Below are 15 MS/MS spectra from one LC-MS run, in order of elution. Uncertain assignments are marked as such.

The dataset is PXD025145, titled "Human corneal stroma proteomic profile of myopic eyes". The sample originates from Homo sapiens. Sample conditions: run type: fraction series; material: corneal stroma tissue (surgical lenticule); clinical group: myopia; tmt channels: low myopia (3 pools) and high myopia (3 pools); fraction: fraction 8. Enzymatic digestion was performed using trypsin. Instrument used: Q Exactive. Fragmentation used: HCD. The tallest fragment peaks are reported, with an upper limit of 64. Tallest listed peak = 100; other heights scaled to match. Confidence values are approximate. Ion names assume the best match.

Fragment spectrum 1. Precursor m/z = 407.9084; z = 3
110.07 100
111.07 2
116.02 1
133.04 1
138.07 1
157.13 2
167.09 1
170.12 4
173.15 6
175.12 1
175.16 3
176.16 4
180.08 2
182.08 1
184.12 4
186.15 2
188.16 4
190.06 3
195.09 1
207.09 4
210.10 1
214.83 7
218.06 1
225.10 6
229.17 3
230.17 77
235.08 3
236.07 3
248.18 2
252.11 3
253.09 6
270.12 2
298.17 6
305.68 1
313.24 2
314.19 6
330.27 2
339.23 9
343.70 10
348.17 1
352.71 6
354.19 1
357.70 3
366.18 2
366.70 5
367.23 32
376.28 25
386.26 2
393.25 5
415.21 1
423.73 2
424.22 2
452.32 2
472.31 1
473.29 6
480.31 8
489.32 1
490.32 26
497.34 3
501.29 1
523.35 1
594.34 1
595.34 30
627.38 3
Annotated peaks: imm H (110.07), y1 (175.12), b1 2+ (184.12), tag ion (230.17), b3 2+ (298.17), y5-NH3 2+ (305.68), y5 2+ (314.19), a1 (339.23), b1 (367.23), a2 (452.32), b2 (480.31), b3 (595.34), y5 (627.38)
ID: [TMT6plex]-HLDQ[Deamidated]IIPR
P(correct): 0.25
Other candidates: other (confidence 0.75)
Measured neutral mass: 1220.703 Da

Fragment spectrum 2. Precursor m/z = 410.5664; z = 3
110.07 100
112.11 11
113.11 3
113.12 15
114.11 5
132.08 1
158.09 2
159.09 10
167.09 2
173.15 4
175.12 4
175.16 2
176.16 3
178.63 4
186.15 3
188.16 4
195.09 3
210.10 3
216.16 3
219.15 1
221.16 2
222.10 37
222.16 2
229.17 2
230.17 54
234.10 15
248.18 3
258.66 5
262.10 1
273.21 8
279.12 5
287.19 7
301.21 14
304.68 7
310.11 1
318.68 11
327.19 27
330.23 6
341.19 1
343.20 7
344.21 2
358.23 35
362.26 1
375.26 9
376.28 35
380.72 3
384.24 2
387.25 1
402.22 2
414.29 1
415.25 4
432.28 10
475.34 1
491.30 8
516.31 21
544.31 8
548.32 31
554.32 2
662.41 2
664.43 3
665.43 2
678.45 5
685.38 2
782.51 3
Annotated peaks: imm H (110.07), imm W (159.09), internal-HG-CO (167.09), internal-HG (195.09), tag ion (230.17), a1 (273.21), b1 (301.21), internal-HGD (310.11), a2 (330.23), b4 2+ (341.19), y4 2+ (343.20), b2 (358.23), y1 (376.28), y2 (491.30), a3 (516.31), b3 (544.31), y3 (548.32), y4 (685.38)
ID: [TMT6plex]-AGWHGDK[TMT6plex] at M+1
P(correct): 0.99
Molecular formula: C50[13C]8H87N13[15N]2O14
Explained intensity: 59%
Bond coverage: 6 of 6
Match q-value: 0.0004
Measured neutral mass: 1228.677 Da (M+1 peak)

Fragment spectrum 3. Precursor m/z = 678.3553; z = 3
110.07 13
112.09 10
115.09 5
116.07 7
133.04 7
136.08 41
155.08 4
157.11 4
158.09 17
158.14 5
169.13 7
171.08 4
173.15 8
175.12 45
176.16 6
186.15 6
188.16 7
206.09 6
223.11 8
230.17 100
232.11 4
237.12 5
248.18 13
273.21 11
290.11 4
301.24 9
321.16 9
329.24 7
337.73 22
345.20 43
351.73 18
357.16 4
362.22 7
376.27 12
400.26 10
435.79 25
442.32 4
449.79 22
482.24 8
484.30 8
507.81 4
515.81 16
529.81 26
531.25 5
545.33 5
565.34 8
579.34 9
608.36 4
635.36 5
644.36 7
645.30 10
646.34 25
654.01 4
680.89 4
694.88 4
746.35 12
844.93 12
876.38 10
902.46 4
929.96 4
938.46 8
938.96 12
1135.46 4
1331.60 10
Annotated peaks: none made
ID: none found
Measured neutral mass: 2032.044 Da

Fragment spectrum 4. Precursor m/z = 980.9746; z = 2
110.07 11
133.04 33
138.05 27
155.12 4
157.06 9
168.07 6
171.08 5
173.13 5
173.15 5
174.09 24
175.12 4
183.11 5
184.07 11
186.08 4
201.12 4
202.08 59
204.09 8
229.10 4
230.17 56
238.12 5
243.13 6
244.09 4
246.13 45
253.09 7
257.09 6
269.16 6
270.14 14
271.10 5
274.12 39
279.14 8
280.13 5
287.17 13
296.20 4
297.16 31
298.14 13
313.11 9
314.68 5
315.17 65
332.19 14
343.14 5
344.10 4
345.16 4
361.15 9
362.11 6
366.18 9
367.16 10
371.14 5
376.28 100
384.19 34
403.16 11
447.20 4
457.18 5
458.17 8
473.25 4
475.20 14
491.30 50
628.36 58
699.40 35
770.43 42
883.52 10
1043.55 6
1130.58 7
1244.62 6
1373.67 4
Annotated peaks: imm H (110.07), imm C(cam) (133.04), internal-SL-CO (173.13), a2 (174.09), internal-SL-H2O (183.11), b2-H2O (184.07), internal-SL (201.12), b2 (202.08), tag ion (230.17), internal-IE (243.13), internal-EN (244.09), internal-LC[Carbamidomethyl]-CO (246.13), internal-HD (253.09), internal-LC[Carbamidomethyl] (274.12), a3 (287.17), b3-H2O (297.16), b3-NH3 (298.14), b3 (315.17), internal-SLC[Carbamidomethyl]-H2O (343.14), internal-NSC[Carbamidomethyl]-H2O (344.10), internal-C[Carbamidomethyl]IA (345.16), internal-SLC[Carbamidomethyl] (361.15), internal-NSC[Carbamidomethyl] (362.11), y1 (376.28), internal-C[Carbamidomethyl]IE (403.16), a4 (447.20), b4-H2O (457.18), b4-NH3 (458.17), b4 (475.20), y2 (491.30), y3 (628.36), y4 (699.40), y5 (770.43), y6 (883.52), y7 (1043.55), y8 (1130.58), y9 (1244.62), y10 (1373.67)
ID: NSLC[Carbamidomethyl]IENSC[Carbamidomethyl]IAAHDK[TMT6plex]
P(correct): 0.99
Molecular formula: C77[13C]4H134N23[15N]O28S2
Explained intensity: 79%
Bond coverage: 13 of 14
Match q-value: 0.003
Measured neutral mass: 1959.935 Da

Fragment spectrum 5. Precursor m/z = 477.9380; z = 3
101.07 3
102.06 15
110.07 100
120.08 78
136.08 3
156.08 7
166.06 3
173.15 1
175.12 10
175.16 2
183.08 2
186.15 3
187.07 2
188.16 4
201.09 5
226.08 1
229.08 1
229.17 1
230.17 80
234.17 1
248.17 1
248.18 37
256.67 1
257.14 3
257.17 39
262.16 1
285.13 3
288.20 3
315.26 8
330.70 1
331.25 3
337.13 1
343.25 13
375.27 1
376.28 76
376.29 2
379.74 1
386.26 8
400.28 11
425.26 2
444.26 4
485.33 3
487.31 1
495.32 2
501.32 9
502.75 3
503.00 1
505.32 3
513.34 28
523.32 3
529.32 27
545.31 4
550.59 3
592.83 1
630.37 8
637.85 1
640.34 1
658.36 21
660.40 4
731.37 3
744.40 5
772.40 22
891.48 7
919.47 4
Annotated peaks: imm E (102.06), imm H (110.07), imm F (120.08), internal-GE (187.07), tag ion (230.17), internal-FH-CO (257.14), y2 2+ (257.17), internal-FH (285.13), a1 (315.26), y3 2+ (330.70), b1 (343.25), y1 (376.28), b2 (400.28), y2-H2O (495.32), a3 (501.32), y2 (513.34), b3 (529.32), a4 (630.37), b4 (658.36), y3 (660.40), a5 (744.40), b5 (772.40), a6 (891.48), b6 (919.47)
ID: [TMT6plex]-LGEQ[Deamidated]NFHK[TMT6plex]
P(correct): 0.95
Molecular formula: C59[13C]8H104N14[15N]2O18
Explained intensity: 80%
Bond coverage: 7 of 7
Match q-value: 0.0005
Measured neutral mass: 1430.792 Da

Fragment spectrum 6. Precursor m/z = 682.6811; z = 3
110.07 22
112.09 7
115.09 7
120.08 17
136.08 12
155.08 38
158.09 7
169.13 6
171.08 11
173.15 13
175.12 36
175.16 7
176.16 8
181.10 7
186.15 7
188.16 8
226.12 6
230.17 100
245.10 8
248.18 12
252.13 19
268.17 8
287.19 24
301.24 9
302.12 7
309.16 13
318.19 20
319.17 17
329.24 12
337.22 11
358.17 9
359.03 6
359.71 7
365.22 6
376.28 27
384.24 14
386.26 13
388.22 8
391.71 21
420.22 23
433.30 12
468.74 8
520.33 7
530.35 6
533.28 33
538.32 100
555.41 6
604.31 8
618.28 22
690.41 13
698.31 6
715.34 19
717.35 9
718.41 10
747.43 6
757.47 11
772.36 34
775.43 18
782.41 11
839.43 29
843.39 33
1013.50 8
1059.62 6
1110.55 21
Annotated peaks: imm R-NH3 (112.09), y1-NH3 (158.09), y1 (175.12), internal-AGP (226.12), tag ion (230.17), internal-PPG (252.13), internal-PGL (268.17), b1 (287.19), internal-GPM[Oxidation] (302.12), internal-GPPG (309.16), y3 (319.17), y7 2+ (358.17), internal-PPGL (365.22), b2 (384.24), b4 (538.32), y13 2+ (604.31), y6 (618.28), y7-NH3 (698.31), y7 (715.34), b6-CH4SO (718.41), y8 (772.36), b7-CH4SO (775.43), b6 (782.41), b7 (839.43), y9 (843.39), y11 (1013.50), y12 (1110.55)
ID: [TMT6plex]-GPPGPM[Oxidation]GPPGLAGPP[Oxidation]GESGR
P(correct): 0.65
Other candidates: other (confidence 0.35)
Measured neutral mass: 2045.021 Da

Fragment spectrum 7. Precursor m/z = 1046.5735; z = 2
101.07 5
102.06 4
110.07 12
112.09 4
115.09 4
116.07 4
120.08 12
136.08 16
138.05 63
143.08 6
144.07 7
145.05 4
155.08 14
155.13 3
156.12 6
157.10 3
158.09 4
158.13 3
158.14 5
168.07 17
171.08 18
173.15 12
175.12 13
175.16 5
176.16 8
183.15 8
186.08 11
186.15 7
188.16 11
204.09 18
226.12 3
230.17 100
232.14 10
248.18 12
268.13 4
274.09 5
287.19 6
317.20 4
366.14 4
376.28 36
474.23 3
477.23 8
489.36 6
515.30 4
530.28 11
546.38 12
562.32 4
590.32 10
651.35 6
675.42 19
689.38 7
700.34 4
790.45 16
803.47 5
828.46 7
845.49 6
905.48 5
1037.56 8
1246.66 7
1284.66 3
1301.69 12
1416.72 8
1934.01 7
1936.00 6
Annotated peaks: imm E (102.06), imm R-NH3 (112.09), tag ion (230.17), b1 (317.20), y1 (376.28), b2 (477.23), y2 (489.36), y3 (546.38), a3 (562.32), b3 (590.32), b9 2+ (651.35), y4 (675.42), b4 (689.38), b10-NH3 2+ (700.34), y5 (790.45), b5-NH3 (828.46), b5 (845.49), y6 (905.48), p-NH3 2+ (1037.56), y9 (1246.66), b9-NH3 (1284.66), b9 (1301.69), b10 (1416.72)
ID: [TMT6plex]-SC[Carbamidomethyl]LVRPLMN[Deamidated]DEGLK[TMT6plex] at M+1
P(correct): 0.90
Molecular formula: C84[13C]8H157N21[15N]2O27S2
Explained intensity: 44%
Bond coverage: 11 of 13
Measured neutral mass: 2091.132 Da (M+1 peak)

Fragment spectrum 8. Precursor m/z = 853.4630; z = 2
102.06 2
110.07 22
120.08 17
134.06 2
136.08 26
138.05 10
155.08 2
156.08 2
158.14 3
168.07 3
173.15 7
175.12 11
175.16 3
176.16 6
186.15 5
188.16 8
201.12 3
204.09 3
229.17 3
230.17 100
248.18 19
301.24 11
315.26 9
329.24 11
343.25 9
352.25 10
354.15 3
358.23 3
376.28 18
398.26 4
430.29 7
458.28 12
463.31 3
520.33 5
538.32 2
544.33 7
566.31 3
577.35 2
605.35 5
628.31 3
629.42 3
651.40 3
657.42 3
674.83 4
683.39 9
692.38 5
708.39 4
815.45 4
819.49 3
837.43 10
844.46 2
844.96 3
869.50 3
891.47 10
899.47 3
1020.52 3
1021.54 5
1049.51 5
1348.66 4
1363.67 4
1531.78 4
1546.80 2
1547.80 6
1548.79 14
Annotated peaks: imm E (102.06), imm F (120.08), imm Y (136.08), tag ion (230.17), a1 (315.26), b1 (343.25), y1 (376.28), b2 (430.29), b3 (544.33), a4 (629.42), b4 (657.42), y4 (815.45), p-H2O 2+ (844.46), p-NH3 2+ (844.96), b6 (891.47), b7 (1020.52), y6 (1049.51), y9 (1363.67)
ID: [TMT6plex]-ISNIPDEYFK[TMT6plex] plus a sodium ion in place of a proton (+21.982 Da), site not determined
P(correct): 0.90
Measured neutral mass: 1704.911 Da

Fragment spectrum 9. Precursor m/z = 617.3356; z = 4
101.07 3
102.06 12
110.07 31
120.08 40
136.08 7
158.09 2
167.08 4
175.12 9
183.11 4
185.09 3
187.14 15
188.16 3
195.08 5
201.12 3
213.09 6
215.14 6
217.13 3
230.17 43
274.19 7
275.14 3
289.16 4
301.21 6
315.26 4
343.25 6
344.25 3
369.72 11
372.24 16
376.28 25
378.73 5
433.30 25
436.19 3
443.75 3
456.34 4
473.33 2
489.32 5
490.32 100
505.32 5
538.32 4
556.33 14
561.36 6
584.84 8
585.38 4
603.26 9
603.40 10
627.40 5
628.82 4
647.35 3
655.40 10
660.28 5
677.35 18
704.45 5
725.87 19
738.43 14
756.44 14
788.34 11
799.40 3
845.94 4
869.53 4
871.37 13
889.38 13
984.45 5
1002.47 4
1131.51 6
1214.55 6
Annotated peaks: imm Q (101.07), imm E (102.06), imm F (120.08), internal-PS-H2O (167.08), internal-VT-H2O (183.11), internal-PS (185.09), internal-TL-CO (187.14), internal-VT (201.12), internal-TL (215.14), tag ion (230.17), b1 (301.21), a2 (344.25), b2 (372.24), y1 (376.28), y2 (490.32), b4-H2O (538.32), b4 (556.33), y3 (561.36), a5 (627.40), y9 2+ (628.82), b5 (655.40), y10 2+ (677.35), y11 2+ (725.87), b6-H2O (738.43), b6 (756.44), y12 2+ (799.40), b7 (869.53)
ID: [TMT6plex]-AAPSVTLFPPSSEELQANK[TMT6plex] with a sodium ion in place of a proton (+21.982 Da) (unlocalised)
P(correct): 0.90
Measured neutral mass: 2465.313 Da

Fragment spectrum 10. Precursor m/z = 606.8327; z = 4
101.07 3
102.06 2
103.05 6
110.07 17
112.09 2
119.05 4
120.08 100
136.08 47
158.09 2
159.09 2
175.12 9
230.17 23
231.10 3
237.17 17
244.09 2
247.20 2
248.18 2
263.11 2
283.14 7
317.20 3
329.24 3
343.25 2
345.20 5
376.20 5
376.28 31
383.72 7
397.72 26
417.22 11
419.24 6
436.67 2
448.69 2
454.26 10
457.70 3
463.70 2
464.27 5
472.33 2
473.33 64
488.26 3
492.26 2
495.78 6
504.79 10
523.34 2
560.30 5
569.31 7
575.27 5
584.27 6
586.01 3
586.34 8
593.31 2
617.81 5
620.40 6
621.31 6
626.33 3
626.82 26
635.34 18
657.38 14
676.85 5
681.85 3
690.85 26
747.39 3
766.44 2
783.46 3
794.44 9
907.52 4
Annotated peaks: imm Q (101.07), imm E (102.06), imm H (110.07), imm F (120.08), imm Y (136.08), tag ion (230.17), internal-TE (231.10), y2 2+ (237.17), internal-DQ (244.09), b1 (329.24), y1 (376.28), y4-NH3 2+ (383.72), b5 2+ (397.72), b6 2+ (454.26), y2 (473.33), b7-H2O 2+ (495.78), b7 2+ (504.79), b8-H2O 2+ (560.30), b8 2+ (569.31), b3 (586.34), b9-H2O 2+ (617.81), y3 (620.40), b9 2+ (626.82), y8-NH3 2+ (635.34), b4 (657.38), b10-H2O 2+ (681.85), b10 2+ (690.85), b11 2+ (747.39), a5 (766.44), y4 (783.46), b5 (794.44), b6 (907.52)
ID: [TMT6plex]-VQEAHLTEDQIFYFPK[TMT6plex] at M+1
P(correct): 0.99
Molecular formula: C108[13C]8H173N23[15N]2O31
Explained intensity: 80%
Bond coverage: 14 of 15
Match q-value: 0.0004
Measured neutral mass: 2423.302 Da (M+1 peak)

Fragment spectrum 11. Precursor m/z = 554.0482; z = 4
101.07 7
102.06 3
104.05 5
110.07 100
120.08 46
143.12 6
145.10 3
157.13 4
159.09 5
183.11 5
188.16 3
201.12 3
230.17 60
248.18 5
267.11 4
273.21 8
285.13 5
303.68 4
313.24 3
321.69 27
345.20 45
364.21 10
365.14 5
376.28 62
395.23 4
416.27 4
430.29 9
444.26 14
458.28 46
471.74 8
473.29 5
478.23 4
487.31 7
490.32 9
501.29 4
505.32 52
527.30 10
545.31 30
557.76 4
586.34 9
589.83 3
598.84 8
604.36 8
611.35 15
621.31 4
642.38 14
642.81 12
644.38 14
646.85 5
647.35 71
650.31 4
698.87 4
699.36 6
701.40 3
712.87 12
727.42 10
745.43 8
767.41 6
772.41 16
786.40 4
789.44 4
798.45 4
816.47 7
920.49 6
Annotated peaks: imm E (102.06), imm M (104.05), imm H (110.07), imm F (120.08), internal-VT-H2O (183.11), internal-VT (201.12), tag ion (230.17), internal-HE (267.11), internal-FH (285.13), y3 2+ (321.69), b1 (345.20), internal-GIGD[Cation:Na] (365.14), y1 (376.28), y4 2+ (395.23), a2 (416.27), b2 (444.26), y2-H2O (487.31), y2 (505.32), b3-H2O (527.30), b3 (545.31), y7 2+ (557.76), y3 (642.38), y9 2+ (642.81), b4 (644.38), b5-H2O (727.42), b5 (745.43), y4 (789.44), b6-H2O (798.45), b6 (816.47), y5 (920.49)
ID: [TMT6plex]-DVTVTAIGIGDMFHEK[TMT6plex] plus a sodium ion in place of a proton (+21.982 Da), site not determined
P(correct): 0.90
Measured neutral mass: 2212.164 Da

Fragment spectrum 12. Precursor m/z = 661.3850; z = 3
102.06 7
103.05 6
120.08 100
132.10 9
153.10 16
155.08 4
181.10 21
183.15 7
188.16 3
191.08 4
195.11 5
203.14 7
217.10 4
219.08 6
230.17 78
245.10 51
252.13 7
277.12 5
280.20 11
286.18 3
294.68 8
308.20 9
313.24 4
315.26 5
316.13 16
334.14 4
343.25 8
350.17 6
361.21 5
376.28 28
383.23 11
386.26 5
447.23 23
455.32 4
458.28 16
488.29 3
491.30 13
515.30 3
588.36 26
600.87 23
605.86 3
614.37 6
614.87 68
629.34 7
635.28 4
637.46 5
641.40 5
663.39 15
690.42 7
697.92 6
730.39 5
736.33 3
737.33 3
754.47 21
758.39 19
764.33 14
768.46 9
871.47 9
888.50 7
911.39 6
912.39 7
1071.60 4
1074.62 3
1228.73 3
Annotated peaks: imm E (102.06), y1 (132.10), y2 (203.14), tag ion (230.17), y3-CH4SO (286.18), internal-PPI (308.20), a1 (315.26), internal-PM[Oxidation]A (316.13), b1 (343.25), y3 (350.17), y4-CH4SO (383.23), y4 (447.23), b2 (458.28), b3 (515.30), b7-H2O 2+ (605.86), b7 2+ (614.87), b4 (629.34), b8 2+ (663.39), y7-CH4SO (690.42), a5 (730.39), b5 (758.39), b10 2+ (768.46), b6 (871.47), b7 (1228.73)
ID: [TMT6plex]-LDGNEIK[TMT6plex]PPIPM[Oxidation]AL
P(correct): 0.90
Other candidates: [TMT6plex]-LDGNEIK[TMT6plex]PPIP[Oxidation]MAL (confidence 0.10)
The doubt is over which residue is modified.
Molecular formula: C84[13C]8H154N18[15N]2O25S
Explained intensity: 43%
Bond coverage: 12 of 13
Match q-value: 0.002
Measured neutral mass: 1981.133 Da

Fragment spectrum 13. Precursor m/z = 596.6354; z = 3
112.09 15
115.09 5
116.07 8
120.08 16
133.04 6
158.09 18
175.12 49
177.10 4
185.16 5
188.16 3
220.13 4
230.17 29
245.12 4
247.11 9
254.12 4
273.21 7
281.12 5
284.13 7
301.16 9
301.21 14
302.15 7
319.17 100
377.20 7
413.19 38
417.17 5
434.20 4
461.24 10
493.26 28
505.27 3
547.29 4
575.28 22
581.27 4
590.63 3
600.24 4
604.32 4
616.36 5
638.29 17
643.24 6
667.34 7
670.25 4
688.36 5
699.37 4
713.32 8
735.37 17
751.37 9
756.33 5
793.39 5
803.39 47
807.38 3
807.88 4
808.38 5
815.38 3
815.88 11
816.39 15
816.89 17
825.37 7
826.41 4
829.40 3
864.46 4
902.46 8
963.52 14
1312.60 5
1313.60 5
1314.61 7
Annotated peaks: imm R-NH3 (112.09), imm F (120.08), imm C(cam) (133.04), y1-NH3 (158.09), y1 (175.12), tag ion (230.17), y2-NH3 (245.12), a1 (273.21), y3-H2O (301.16), b1 (301.21), y3-NH3 (302.15), y3 (319.17), y4-NH3 (417.17), y4 (434.20), b2 (461.24), a3 (547.29), b3 (575.28), y5 (581.27), p-H2O 3+ (590.63), y6 (638.29), b4 (688.36), y7 (751.37), b5 (825.37), y8 (864.46), y9 (963.52)
ID: [TMT6plex]-AC[Carbamidomethyl]NLDVILGFDGSR, carrying a sodium ion in place of a proton (+21.982 Da) at an undetermined site
P(correct): 0.90
Measured neutral mass: 1786.884 Da

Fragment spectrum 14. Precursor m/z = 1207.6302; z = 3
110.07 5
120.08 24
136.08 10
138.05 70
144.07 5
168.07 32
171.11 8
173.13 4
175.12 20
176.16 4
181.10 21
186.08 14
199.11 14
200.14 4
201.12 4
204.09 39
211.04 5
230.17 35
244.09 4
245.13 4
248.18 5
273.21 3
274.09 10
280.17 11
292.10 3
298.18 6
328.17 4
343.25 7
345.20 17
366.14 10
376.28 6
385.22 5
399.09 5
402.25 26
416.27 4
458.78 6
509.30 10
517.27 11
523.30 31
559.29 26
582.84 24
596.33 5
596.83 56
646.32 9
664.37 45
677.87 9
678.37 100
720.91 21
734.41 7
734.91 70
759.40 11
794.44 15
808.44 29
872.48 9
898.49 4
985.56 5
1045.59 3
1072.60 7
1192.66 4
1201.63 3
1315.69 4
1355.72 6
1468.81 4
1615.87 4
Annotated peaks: imm F (120.08), imm Y (136.08), internal-PT-CO (171.11), internal-TV-CO (173.13), y1 (175.12), internal-PT-H2O (181.10), internal-PT (199.11), internal-TV (201.12), tag ion (230.17), internal-EN (244.09), internal-FP (245.13), internal-PTV-H2O (280.17), internal-PTV (298.18), b1 (345.20), y3-NH3 (385.22), y3 (402.25), a2 (416.27), b4 2+ (458.78), y4 (517.27), b5 2+ (523.30), b3 (559.29), b6 2+ (596.83), y5 (646.32), b7 2+ (678.37), b8 2+ (734.91), y6 (759.40), b9 2+ (808.44), y7 (872.48), b11-H2O 2+ (898.49), y8 (985.56), b5 (1045.59), y9 (1072.60), b6 (1192.66), y11 (1315.69), b7 (1355.72), b8 (1468.81), b9 (1615.87)
ID: [TMT6plex]-DVDK[TMT6plex]EFYLFPTVFDENESLLLEDNIR at M+2
P(correct): 0.99
Molecular formula: C160[13C]8H254N34[15N]2O52
Explained intensity: 63%
Bond coverage: 17 of 25
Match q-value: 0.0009
Measured neutral mass: 3619.869 Da (M+2 peak)

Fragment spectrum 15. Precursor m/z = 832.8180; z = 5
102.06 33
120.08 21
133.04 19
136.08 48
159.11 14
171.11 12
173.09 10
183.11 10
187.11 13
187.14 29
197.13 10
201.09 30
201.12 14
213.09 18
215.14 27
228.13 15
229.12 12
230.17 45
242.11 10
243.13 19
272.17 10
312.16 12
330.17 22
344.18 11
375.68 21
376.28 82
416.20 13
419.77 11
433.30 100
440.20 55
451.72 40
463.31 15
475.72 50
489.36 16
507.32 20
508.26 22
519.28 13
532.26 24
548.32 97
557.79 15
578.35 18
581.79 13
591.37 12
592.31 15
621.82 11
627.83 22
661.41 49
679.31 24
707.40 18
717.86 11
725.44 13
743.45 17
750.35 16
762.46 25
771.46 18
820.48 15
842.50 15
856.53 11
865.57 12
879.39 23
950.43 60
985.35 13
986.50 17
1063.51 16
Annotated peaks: imm E (102.06), imm C(cam) (133.04), internal-VAG (228.13), tag ion (230.17), internal-ETL (344.18), y1 (376.28), y2 (433.30), b3 (519.28), y3 (548.32), y4 (661.41), b4 (679.31), b5 (750.35), y5 (762.46), b6 (879.39), b7 (950.43), b8 (1063.51)
ID: [TMT6plex]-SAMC[Carbamidomethyl]AEAIVAGLSVETLEGTTLEVGC[Carbamidomethyl]SGDM[Oxidation]LTIN[Deamidated]GK[TMT6plex]
P(correct): 0.90
Molecular formula: C168[13C]8H297N41[15N]2O63S4
Explained intensity: 41%
Bond coverage: 11 of 35
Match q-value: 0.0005
Measured neutral mass: 4159.054 Da